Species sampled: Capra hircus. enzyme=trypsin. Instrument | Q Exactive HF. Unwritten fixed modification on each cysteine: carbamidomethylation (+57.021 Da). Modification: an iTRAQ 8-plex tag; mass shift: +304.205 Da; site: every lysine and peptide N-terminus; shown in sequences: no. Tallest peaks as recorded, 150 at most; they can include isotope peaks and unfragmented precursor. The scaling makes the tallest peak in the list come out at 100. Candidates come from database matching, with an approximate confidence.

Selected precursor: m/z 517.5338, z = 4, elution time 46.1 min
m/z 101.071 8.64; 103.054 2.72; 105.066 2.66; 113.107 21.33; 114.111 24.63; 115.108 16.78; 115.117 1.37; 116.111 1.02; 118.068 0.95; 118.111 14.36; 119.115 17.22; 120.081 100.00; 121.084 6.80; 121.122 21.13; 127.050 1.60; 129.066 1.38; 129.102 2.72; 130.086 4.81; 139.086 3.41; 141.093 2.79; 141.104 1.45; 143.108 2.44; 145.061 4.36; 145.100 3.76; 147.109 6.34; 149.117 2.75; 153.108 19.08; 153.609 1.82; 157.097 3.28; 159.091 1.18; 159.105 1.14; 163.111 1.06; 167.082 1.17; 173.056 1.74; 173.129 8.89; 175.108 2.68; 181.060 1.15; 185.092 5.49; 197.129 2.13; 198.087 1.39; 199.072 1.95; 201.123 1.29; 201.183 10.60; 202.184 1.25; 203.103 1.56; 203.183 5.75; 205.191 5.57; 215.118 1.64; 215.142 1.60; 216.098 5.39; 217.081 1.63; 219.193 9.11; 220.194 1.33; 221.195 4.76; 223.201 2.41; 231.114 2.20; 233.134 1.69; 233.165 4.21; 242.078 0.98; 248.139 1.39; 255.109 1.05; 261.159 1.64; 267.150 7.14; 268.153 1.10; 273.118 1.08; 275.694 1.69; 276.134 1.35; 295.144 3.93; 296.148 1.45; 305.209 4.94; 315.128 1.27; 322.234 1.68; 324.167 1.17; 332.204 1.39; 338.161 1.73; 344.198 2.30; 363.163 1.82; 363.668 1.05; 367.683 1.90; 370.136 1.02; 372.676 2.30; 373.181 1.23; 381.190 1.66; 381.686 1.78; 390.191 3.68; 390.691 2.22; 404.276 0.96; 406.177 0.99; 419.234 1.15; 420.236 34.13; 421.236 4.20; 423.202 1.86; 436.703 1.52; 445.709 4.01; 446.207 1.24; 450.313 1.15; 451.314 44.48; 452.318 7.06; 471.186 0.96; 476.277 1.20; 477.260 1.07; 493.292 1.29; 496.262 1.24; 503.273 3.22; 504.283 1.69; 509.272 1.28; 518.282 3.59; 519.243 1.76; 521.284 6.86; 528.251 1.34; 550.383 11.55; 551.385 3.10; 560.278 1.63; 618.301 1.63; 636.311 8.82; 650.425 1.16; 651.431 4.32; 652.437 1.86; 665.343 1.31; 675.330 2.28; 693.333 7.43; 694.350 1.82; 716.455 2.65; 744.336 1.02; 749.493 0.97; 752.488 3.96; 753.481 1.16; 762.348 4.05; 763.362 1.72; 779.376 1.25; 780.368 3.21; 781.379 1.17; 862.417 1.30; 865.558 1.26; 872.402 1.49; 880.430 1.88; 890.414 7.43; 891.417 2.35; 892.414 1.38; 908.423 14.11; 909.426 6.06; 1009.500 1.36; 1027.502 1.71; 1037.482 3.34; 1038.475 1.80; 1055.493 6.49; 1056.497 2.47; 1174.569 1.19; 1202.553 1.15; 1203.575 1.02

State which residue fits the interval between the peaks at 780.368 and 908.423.
Gap 128.055: glutamine (Q), residue mass 128.059.

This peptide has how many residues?
It contains 13 residues.

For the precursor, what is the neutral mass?
Applying (m/z − 1.00728) × 4 yields 2066.106 Da.

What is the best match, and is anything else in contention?
* DTN(deam)GSQFFITTVK - high, 99%

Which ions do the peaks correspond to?
101.071 = imm. Q; 113.107 = tag reporter; 114.111 = tag reporter; 115.108 = tag reporter; 115.117 = tag reporter; 116.111 = tag reporter; 118.111 = tag reporter; 119.115 = tag reporter; 121.122 = tag reporter; 127.050 = internal GS-18; 145.061 = internal GS; 173.056 = internal N(deam)G; 173.129 = internal TV-28; 175.108 = internal TT-28; 185.092 = internal TT-18; 198.087 = internal SQ-18; 199.072 = internal TN(deam)-18; 201.123 = internal TV; 203.103 = internal TT; 216.098 = internal SQ; 217.081 = internal TN(deam); 233.165 = internal FI-28; 248.139 = internal QF-28; 255.109 = internal GSQ-18; 261.159 = internal FI; 267.150 = internal FF-28; 268.153 = internal FF-28 M+1; 273.118 = internal GSQ; 275.694 = y2^2; 276.134 = internal QF; 295.144 = internal FF; 296.148 = internal FF M+1; 305.209 = whole tag; 363.163 = internal SQF; 420.236 = b1; 421.236 = b1 M+1; 423.202 = internal QFF; 451.314 = y1; 452.318 = y1 M+1; 493.292 = a2; 503.273 = b2-18; 509.272 = internal FFIT; 521.284 = b2; 550.383 = y2; 551.385 = y2 M+1; 618.301 = b3-18; 636.311 = b3; 651.431 = y3; 652.437 = y3 M+1; 675.330 = b4-18; 693.333 = b4; 752.488 = y4; 762.348 = b5-18; 780.368 = b5; 865.558 = y5; 880.430 = a6; 890.414 = b6-18; 891.417 = b6-18 M+1; 892.414 = b6-18 M+2; 908.423 = b6; 909.426 = b6 M+1; 1037.482 = b7-18; 1055.493 = b7; 1056.497 = b7 M+1; 1174.569 = a8; 1202.553 = b8

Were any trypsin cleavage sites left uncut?
None were missed.

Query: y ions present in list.
y1, y2, y3, y4 and y5.

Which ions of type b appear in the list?
b1, b2, b3, b4, b5, b6, b7 and b8.